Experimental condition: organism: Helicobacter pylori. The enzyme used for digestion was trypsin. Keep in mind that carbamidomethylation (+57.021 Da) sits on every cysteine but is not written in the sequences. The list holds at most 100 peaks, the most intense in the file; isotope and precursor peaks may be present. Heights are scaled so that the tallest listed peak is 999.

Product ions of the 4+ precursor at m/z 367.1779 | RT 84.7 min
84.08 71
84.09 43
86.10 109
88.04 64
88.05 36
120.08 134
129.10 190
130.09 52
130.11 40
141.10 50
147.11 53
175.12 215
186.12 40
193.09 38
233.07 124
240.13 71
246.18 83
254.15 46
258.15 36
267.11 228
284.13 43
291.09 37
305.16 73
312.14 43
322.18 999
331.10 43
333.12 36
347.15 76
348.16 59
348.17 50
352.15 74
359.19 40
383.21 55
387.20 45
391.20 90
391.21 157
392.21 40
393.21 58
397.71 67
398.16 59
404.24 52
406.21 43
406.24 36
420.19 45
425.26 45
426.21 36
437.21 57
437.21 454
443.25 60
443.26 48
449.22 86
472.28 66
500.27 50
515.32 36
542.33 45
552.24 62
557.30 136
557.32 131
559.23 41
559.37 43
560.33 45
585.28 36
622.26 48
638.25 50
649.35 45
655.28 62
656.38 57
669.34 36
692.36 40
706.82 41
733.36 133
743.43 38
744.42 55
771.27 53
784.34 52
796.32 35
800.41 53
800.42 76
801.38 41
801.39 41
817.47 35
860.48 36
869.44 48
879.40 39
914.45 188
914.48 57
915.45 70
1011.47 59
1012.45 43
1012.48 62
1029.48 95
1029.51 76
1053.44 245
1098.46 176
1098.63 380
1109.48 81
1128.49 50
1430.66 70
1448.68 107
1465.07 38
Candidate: LKEEKGDNDN(deam)FR
Assignment confidence: 99%
Explained intensity: 33%; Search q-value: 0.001; Protein match: Urease subunit beta (ureB, P69996); Organism: Helicobacter pylori; Precursor neutral mass: 1464.682 Da; Residues whose order the peaks leave open: L1-E4, K5-D7
Fragment annotation:
  175.12 y1
  322.18 y2
  437.21 y3
  552.24 y4
  500.27 b4
  800.41 b7
  914.45 b8
  1029.48 b9
  305.16 y2-NH3
  420.19 y3-NH3
  449.22 b8-NH3^2
  1011.47 b9-H2O
  1012.45 b9-NH3
  472.28 a4
  84.08 immonium K-NH3
  120.08 immonium F
  915.45 b8 iso1
  1012.48 b9-H2O iso1